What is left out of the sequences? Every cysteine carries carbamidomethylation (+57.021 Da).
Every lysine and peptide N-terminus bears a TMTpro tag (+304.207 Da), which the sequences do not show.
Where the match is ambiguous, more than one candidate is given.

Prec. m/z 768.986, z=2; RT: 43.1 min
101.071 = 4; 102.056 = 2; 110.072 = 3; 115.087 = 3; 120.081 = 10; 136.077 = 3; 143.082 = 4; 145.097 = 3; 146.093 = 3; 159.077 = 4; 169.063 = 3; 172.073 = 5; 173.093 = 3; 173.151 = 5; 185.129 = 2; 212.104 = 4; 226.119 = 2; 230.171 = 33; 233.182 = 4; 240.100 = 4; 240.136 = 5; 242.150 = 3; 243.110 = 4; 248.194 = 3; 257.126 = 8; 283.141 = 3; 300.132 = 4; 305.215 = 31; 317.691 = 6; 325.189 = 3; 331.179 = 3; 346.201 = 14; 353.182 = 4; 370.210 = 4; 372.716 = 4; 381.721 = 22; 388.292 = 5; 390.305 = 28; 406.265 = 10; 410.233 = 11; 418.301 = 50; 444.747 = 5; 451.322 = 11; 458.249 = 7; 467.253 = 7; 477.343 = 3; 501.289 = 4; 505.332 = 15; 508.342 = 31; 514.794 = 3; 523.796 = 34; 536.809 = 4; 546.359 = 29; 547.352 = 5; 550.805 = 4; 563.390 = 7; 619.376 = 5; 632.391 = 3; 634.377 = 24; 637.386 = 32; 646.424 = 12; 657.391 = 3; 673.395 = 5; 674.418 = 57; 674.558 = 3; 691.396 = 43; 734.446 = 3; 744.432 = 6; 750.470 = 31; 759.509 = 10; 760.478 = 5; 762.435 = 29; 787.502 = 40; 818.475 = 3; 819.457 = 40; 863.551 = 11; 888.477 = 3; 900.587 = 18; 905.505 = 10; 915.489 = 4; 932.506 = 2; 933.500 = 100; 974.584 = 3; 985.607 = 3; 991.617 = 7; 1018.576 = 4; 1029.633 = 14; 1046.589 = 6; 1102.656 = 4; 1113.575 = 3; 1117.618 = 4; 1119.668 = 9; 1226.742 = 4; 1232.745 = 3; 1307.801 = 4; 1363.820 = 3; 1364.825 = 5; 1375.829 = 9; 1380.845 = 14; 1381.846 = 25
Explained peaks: [(451.322, "y1 +K"), (508.342, "y2 +G"), (637.386, "y3 +E"), (750.470, "y4 +I"), (863.551, "y5 +I"), (991.617, "y6 +Q"), (1119.668, "y7 +Q"), (418.301, "b1 +I"), (546.359, "b2 +Q"), (674.418, "b3 +Q"), (787.502, "b4 +I"), (900.587, "b5 +I"), (1029.633, "b6 +E"), (619.376, "y3-H2O"), (974.584, "y6-NH3"), (1102.656, "y7-NH3"), (657.391, "b3-NH3"), (390.305, "a1"), (646.424, "a3"), (759.509, "a4"), (760.478, "p-NH3(2+)"), (370.210, "QQI internal"), (101.071, "immonium Q"), (102.056, "immonium E"), (305.215, "whole tag")]
Top hit: IQQIIEGK
Match confidence: almost certain
Modified residues: only the fixed ones
Molecular formula: C57[13C]14H123N13[15N]4O19
Monoisotopic mass: 1535.9532 Da
Observed mass: 1535.957 Da
Residues the ladder does not order: none

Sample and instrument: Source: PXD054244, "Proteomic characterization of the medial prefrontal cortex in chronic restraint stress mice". The sample originates from Mus musculus. Conditions of this sample: material: medial prefrontal cortex. The digest was prepared with trypsin. Tandem mass spectra were obtained on Orbitrap Fusion Lumos.